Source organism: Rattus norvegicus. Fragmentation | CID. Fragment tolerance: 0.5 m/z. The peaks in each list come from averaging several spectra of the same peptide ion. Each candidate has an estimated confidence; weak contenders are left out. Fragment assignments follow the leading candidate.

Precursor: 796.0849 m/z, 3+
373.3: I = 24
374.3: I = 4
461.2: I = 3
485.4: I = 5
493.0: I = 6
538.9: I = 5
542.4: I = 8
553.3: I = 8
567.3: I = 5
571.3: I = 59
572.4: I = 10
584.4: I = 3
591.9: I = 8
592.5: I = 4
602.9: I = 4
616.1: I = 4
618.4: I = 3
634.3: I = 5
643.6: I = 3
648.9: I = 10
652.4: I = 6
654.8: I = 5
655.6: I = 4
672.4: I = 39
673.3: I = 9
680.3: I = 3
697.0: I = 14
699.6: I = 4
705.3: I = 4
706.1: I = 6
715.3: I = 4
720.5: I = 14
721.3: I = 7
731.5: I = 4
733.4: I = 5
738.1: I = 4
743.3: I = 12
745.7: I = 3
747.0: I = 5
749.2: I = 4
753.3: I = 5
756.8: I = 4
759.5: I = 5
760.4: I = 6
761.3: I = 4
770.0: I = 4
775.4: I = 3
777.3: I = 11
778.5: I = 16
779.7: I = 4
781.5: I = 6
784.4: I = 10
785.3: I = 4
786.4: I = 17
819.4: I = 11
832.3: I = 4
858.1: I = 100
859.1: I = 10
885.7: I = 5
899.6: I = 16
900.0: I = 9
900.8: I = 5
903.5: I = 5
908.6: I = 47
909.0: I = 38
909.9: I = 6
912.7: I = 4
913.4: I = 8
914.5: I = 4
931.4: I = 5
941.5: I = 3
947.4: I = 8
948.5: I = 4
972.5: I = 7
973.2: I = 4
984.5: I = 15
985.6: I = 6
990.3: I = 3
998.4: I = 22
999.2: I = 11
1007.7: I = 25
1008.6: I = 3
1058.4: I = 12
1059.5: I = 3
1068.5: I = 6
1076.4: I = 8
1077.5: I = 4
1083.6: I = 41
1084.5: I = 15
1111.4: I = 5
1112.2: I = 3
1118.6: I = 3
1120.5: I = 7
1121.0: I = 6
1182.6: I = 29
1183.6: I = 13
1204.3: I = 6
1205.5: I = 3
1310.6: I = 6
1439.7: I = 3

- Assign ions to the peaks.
  373.3 = y3+ +PEK, 571.3 = y5+ +PT, 672.4 = y6+ +T, 819.4 = y7+ +F, 947.4 = y8+ +Q, 602.9 = y10++ +QE, 652.4 = y11++ +V, 461.2 = b4+, 913.4 = b8+, 984.5 = b9+ +A, 1083.6 = b10+ +V, 542.4 = b10++, 1182.6 = b11+ +V, 591.9 = b11++, 1439.7 = b13+ +QE, 720.5 = b13++, 784.4 = b14++ +Q, 908.6 = b16++ +FT, 1007.7 = b18++ +PT, 553.3 = y5-H2O+, 899.6 = b16-H2O++, 858.1 = y15++ or b15++, 374.3 = y3+ isotope, 572.4 = y5+ isotope, 673.3 = y6+ isotope, 914.5 = b8+ isotope, 948.5 = y8+ isotope, 985.6 = b9+ isotope, 1084.5 = b10+ isotope, 1183.6 = b11+ isotope

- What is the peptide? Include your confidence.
  1. Q(pyro)VIHPNQIAVVQEQFTPTPEK (confident, 99%)